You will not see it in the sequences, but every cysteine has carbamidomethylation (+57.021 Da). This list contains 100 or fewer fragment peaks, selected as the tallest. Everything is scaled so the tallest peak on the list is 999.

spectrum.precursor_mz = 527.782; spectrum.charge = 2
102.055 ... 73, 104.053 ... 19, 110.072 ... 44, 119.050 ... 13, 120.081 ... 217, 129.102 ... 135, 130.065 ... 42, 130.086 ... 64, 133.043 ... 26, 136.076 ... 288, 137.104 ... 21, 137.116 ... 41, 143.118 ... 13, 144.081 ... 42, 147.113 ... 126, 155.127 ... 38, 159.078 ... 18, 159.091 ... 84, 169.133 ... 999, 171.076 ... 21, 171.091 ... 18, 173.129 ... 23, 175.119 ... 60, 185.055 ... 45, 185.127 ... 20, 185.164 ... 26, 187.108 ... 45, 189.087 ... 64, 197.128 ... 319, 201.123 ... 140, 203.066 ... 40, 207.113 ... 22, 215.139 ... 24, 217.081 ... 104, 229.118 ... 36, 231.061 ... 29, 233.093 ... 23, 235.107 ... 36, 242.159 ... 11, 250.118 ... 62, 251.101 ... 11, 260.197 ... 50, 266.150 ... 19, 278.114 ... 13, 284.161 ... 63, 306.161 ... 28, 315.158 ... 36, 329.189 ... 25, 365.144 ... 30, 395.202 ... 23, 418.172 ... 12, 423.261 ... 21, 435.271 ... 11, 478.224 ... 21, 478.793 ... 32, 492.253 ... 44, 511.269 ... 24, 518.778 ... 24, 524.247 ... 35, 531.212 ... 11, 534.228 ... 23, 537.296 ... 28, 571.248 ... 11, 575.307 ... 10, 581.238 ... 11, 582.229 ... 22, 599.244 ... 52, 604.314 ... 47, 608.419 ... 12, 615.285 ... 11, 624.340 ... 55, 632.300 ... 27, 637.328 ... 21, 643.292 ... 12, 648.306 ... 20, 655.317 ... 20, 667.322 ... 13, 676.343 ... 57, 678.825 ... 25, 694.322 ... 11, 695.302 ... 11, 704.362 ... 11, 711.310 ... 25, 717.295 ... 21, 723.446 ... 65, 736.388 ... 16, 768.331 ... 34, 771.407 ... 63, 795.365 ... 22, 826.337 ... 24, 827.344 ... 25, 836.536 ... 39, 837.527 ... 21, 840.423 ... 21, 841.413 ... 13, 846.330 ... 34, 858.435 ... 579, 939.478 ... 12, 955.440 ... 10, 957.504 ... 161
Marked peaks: y1 147.113, y2 260.197, y3 423.261, y5 624.340, y6 771.407, y7 858.435, y8 957.504, b2 197.128, b3 284.161, b6 632.300, b7 795.365, y1-H2O 129.102, y1-NH3 130.086, y7-H2O 840.423, y7-NH3 841.413, b3-H2O 266.150, a2 169.133, parent-H2O++ 518.778, int. VS 187.108, int. SF-CO 207.113, int. SF 235.107, int. NY-CO 250.118, int. NY 278.114, int. SNY 365.144, imm(F) 120.081, imm(Y) 136.076
Likeliest peptide: PVSFSNYLK [0.99]
Matched intensity: 61% | Bonds covered: 7 of 8 | Protein match: Protein MEMO1 (MEMO1, Q9Y316) | Position in protein: 229-237 | Taxon: Homo sapiens | Observed mass: 1053.549 Da | Stretches of unproven order: S5-N6

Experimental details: Origin (species): Homo sapiens. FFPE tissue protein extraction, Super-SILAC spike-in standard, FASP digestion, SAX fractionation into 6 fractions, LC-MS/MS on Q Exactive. Sample conditions: material: prostate tissue (FFPE); method: Super-SILAC spike-in, Q Exactive; extract: whole cell protein extract, FASP, SAX fractionated. Frag. method: HCD.